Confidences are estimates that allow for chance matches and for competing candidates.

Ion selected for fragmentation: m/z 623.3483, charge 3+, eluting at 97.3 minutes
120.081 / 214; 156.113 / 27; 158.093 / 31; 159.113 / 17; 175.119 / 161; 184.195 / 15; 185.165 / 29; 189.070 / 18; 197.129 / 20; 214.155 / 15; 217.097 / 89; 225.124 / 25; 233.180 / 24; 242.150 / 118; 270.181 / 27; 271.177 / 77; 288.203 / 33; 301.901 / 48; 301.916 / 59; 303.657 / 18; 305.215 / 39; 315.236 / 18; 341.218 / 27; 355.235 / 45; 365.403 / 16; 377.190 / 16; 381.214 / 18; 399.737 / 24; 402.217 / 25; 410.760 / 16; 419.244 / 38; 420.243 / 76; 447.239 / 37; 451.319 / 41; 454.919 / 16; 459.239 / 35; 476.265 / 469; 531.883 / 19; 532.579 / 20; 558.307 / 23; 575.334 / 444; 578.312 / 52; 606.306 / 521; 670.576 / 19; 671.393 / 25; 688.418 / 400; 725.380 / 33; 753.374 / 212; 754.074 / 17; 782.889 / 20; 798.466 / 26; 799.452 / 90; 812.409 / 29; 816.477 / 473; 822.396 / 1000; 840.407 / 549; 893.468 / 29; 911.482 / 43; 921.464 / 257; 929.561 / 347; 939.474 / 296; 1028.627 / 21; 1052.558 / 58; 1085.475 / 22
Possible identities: {"(tmtpro)-DGEFSVLQLVGMLR": "99%"}
Molecular formula: C77[13C]7H139N19[15N]2O24S
Theoretical neutral mass: 1867.0198 Da
Precursor mass error: +1.7 ppm
Matched intensity: 89%
Backbone bonds with an ion: 12 of 13
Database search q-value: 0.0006
Observed mass: 1867.023 Da
Stretches of unproven order: G2-E3
Fragment ions:
120.081 / 214 <Imm-F>; 156.113 / 27 <none>; 158.093 / 31 <y1-NH3+>; 159.113 / 17 <none>; 175.119 / 161 <y1+>; 184.195 / 15 <none>; 185.165 / 29 <none>; 189.070 / 18 <int GM>; 197.129 / 20 <none>; 214.155 / 15 <int LQ-CO>; 217.097 / 89 <none>; 225.124 / 25 <none>; 233.180 / 24 <none>; 242.150 / 118 <int LQ>; 270.181 / 27 <int LVG>; 271.177 / 77 <y2-NH3+>; 288.203 / 33 <y2+>; 301.901 / 48 <none>; 301.916 / 59 <none>; 303.657 / 18 <none>; 305.215 / 39 <intact tag>; 315.236 / 18 <none>; 341.218 / 27 <int VLQ>; 355.235 / 45 <int LQL>; 365.403 / 16 <none>; 377.190 / 16 <none>; 381.214 / 18 <none>; 399.737 / 24 <none>; 402.217 / 25 <y3-NH3+>; 410.760 / 16 <none>; 419.244 / 38 <y3+>; 420.243 / 76 <b1+>; 447.239 / 37 <none>; 451.319 / 41 <none>; 454.919 / 16 <none>; 459.239 / 35 <y4-NH3+>; 476.265 / 469 <y4+>; 531.883 / 19 <none>; 532.579 / 20 <none>; 558.307 / 23 <y5-NH3+>; 575.334 / 444 <y5+>; 578.312 / 52 <a3+>; 606.306 / 521 <b3+>; 670.576 / 19 <none>; 671.393 / 25 <y6-NH3+>; 688.418 / 400 <y6+>; 725.380 / 33 <a4+>; 753.374 / 212 <b4+>; 754.074 / 17 <none>; 782.889 / 20 <none>; 798.466 / 26 <none>; 799.452 / 90 <y7-NH3+>; 812.409 / 29 <a5+>; 816.477 / 473 <y7+>; 822.396 / 1000 <b5-H2O+>; 840.407 / 549 <b5+>; 893.468 / 29 <none>; 911.482 / 43 <a6+>; 921.464 / 257 <b6-H2O+>; 929.561 / 347 <y8+>; 939.474 / 296 <b6+>; 1028.627 / 21 <y9+>; 1052.558 / 58 <b7+>; 1085.475 / 22 <none>

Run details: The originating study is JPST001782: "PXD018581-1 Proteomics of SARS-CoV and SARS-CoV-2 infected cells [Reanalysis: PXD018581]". H1299 cells infected with SARS-CoV or SARS-CoV-2 or uninfected; TMT-labelled proteome and phosphopeptide-enriched samples analysed on a Q Exactive HF-X; reanalysed with MaxQuant. Recorded for this sample: organism: Homo sapiens; strain: H1299; material: cells. Cleaved with trypsin. The instrument used was Q Exactive HF-X.